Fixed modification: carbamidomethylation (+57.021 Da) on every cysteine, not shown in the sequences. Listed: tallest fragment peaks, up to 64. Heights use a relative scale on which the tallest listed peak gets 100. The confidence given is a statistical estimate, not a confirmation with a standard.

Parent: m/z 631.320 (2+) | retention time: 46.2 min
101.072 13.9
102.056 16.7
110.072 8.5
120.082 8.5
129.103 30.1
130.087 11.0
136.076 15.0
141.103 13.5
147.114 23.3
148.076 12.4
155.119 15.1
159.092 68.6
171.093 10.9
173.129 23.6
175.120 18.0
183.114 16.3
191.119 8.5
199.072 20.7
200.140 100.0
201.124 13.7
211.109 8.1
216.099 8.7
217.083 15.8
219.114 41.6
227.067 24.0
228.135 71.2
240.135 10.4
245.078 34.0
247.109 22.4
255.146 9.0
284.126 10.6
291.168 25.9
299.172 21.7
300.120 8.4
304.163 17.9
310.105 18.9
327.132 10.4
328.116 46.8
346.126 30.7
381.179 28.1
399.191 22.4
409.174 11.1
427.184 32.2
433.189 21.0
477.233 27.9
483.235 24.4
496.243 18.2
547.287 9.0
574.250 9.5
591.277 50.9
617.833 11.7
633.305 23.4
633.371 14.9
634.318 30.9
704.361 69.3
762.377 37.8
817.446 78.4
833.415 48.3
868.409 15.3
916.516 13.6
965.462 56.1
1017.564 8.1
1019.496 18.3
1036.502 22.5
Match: EDTVLLNGEGSK
Conf.: 0.99
Mods: none
Molecular formula: C52H88N14O22
Monoisotopic mass: 1260.6198 Da
Intensity explained: 35%
Bond coverage: 8 of 11
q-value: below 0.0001
Source protein: Heat shock protein 60, mitochondrial (HSP60, O74261)
Residues: 344-355
Residues the ladder does not order: E1-D2, G8-E9, G10-S11
Peak identities: 102.056 [a1] | 129.103 [y1-H2O] | 130.087 [y1-NH3] | 147.114 [y1] | 217.083 [a2] | 227.067 [b2-H2O] | 245.078 [b2] | 291.168 [y3] | 328.116 [b3-H2O] | 346.126 [b3] | 427.184 [b4-H2O] | 477.233 [y5] | 574.250 [y6-NH3] | 591.277 [y6] | 704.361 [y7] | 817.446 [y8] | 916.516 [y9] | 1017.564 [y10]
Likely co-fragmented peptide: NIAPGESVYGEK [z=2] - 228.135 [b2] | 299.172 [b3] | 496.243 [y4] | 868.409 [y8] | 965.462 [y9] | 1036.502 [y10]

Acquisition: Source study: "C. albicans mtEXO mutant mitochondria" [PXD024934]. The sample analysed here came from Candida albicans. Cleavage enzyme: trypsin. How were the spectra acquired? On LTQ Orbitrap Elite, using HCD.